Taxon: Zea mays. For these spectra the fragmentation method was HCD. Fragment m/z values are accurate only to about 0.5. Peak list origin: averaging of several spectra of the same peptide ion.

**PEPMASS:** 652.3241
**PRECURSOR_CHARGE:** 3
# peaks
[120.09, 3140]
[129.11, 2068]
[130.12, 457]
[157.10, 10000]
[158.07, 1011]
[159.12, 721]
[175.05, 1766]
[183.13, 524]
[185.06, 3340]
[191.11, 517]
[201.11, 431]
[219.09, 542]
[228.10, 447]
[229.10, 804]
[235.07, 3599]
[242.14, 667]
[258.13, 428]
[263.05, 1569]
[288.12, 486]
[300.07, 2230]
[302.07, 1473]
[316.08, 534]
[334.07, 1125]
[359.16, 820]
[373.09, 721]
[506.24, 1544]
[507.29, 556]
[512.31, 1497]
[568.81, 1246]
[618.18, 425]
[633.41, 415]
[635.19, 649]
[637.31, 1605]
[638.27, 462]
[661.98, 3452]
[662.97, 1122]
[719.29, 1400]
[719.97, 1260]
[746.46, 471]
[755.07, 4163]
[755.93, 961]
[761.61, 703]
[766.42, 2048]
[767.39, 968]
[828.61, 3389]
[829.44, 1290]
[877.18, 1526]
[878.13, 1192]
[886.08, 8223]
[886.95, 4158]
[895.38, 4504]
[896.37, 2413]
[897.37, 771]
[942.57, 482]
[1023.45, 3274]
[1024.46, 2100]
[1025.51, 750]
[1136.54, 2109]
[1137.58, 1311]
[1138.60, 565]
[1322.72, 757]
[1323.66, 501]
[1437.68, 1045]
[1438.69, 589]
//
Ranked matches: {"ALDFADGELKEEMFAIR": "high"}
Modified residues: none | Calculated monoisotopic mass: 1953.9506 Da | Backbone bonds with an ion: 15 of 16 | Order not shown by the fragments: G7-E8
Peaks accounted for: 175.05 = y1 | 288.12 = y2 | 359.16 = y3 | 506.24 = y4 | 637.31 = y5 | 766.42 = y6 | 895.38 = y7 | 1023.45 = y8 | 512.31 = y8++ | 1136.54 = y9 | 568.81 = y9++ | 1322.72 = y11 | 661.98 = y11++ | 1437.68 = y12 | 719.29 = y12++ | 755.07 = y13++ | 828.61 = y14++ | 886.08 = y15++ | 942.57 = y16++ | 185.06 = b2 | 300.07 = b3 | 157.10 = a2 | 120.09 = imm F | 507.29 = y4 M+1 | 638.27 = y5 M+1 | 767.39 = y6 M+1 | 896.37 = y7 M+1 | 1024.46 = y8 M+1 | 1137.58 = y9 M+1 | 1323.66 = y11 M+1 | 1438.69 = y12 M+1